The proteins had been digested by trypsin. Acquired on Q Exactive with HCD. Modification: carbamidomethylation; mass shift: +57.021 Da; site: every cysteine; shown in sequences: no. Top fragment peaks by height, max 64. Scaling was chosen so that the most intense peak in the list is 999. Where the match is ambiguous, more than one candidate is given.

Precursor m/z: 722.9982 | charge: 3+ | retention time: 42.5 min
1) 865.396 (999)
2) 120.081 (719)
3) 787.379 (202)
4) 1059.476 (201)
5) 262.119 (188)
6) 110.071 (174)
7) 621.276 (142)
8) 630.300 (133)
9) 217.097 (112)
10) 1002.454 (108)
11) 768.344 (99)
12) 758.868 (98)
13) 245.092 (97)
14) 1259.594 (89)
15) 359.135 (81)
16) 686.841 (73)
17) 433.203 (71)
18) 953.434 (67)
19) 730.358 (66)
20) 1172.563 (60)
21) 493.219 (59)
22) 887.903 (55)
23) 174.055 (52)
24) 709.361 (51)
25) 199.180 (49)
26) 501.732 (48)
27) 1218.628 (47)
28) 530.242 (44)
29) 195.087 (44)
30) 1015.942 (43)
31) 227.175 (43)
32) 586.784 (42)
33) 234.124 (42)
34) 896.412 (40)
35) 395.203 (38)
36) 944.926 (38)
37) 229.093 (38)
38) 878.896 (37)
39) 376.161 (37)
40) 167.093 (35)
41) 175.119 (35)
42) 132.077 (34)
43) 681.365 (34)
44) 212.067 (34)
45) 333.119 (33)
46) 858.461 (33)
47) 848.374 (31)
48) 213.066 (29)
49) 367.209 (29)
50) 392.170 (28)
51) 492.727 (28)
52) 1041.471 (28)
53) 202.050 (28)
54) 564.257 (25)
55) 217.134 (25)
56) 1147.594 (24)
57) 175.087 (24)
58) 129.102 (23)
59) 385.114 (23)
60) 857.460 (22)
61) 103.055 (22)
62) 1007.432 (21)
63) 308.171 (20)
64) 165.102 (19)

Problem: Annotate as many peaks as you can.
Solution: y8 (865.396) | immonium F (120.081) | y16^2+ (787.379) | y10 (1059.476) | b2 (262.119) | immonium H (110.071) | y6 (621.276) | y12^2+ (630.300) | y9 (1002.454) | y7 (768.344) | y15^2+ (758.868) | b2-17 (245.092) | y12 (1259.594) | b3-17 (359.135) | y13^2+ (686.841) | y8^2+ (433.203) | y18^2+ (953.434) | y14^2+ (730.358) | y11 (1172.563) | y4 (493.219) | y17-17^2+ (887.903) | y9^2+ (501.732) | y10^2+ (530.242) | internal GH (195.087) | y11^2+ (586.784) | a2 (234.124) | y17^2+ (896.412) | internal SLGH (395.203) | y18-17^2+ (944.926) | internal NN (229.093) | b3 (376.161) | internal GH-28 (167.093) | y1 (175.119) | internal NW[Dioxidation] (333.119) | y8-17 (848.374) | y3 (392.170) | y9-18^2+ (492.727) | y10-18 (1041.471) | y5 (564.257) | internal LGH (308.171)

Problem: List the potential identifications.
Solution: FNNW[Dioxidation]GGSLSLGHPFGATGCR
Estimated confidence: 0.90
Other candidates: none

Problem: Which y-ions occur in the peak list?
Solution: y1, y3, y4, y5, y6, y7, y8, y9, y10, y11, y12, y13, y14, y15, y16, y17 and y18.

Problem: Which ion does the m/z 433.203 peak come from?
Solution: The ion y8^2+ gives the peak at m/z 433.203; it corresponds to the last 8 residues (PFGATGCR), charge 2+.

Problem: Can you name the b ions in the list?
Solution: b2 and b3.

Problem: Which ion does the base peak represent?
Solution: The signal at m/z 865.396 corresponds to y8, namely the last 8 residues (PFGATGCR), charge 1+.